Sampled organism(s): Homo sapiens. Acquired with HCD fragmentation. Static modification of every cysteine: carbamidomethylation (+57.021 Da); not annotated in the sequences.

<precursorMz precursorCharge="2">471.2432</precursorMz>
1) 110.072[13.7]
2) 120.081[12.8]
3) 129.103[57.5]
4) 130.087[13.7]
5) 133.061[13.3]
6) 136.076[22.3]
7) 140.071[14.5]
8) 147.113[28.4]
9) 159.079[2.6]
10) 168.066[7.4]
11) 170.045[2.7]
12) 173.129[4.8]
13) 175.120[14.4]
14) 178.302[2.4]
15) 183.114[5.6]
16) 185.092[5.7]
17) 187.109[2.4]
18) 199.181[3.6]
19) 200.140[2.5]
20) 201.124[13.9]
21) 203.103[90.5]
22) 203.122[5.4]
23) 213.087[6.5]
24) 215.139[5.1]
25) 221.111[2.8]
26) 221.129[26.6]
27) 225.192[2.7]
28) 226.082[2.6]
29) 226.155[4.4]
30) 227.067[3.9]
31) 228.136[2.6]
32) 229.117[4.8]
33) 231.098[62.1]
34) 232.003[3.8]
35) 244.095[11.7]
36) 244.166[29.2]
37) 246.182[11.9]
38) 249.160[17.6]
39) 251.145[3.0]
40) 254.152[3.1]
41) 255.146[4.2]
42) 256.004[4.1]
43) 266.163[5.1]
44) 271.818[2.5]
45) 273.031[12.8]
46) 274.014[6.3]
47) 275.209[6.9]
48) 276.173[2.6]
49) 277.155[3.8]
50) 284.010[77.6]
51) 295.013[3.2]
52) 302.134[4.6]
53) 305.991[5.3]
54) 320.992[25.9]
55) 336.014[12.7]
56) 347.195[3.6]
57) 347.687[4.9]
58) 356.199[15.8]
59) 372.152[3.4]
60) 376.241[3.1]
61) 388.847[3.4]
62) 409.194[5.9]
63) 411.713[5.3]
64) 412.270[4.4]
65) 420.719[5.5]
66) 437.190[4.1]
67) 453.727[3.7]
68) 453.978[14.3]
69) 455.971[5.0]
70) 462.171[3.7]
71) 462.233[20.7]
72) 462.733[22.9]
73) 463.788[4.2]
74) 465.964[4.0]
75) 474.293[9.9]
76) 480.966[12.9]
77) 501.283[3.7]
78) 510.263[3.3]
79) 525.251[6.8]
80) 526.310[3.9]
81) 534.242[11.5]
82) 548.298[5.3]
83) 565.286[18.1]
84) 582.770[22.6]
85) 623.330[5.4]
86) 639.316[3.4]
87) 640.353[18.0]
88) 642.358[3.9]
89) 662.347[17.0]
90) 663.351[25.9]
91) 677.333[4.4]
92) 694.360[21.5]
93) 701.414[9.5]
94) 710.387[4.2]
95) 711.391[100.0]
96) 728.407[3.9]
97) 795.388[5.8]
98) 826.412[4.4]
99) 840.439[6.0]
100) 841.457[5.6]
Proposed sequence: TEANNHKK - near certain
PTMs: none; Molecular formula: C38H64N14O14; Calculated mass: 940.4726 Da; Mass error: -0.8 ppm; Matched intensity: 44%
Ions assigned: 110.072 is imm H, 129.103 is y1-18, 130.087 is y1-17, 147.113 is y1, 203.103 is a2, 213.087 is b2-18, 231.098 is b2, 255.146 is y4-17^2+, 275.209 is y2, 302.134 is b3, 347.687 is y6-17^2+, 356.199 is y6^2+, 411.713 is y7-18^2+, 412.270 is y3, 420.719 is y7^2+, 437.190 is int. ANNH, 462.233 is parent-18^2+, 462.733 is parent-17^2+, 526.310 is y4, 623.330 is y5-17, 640.353 is y5, 694.360 is y6-17, 711.391 is y6, 840.439 is y7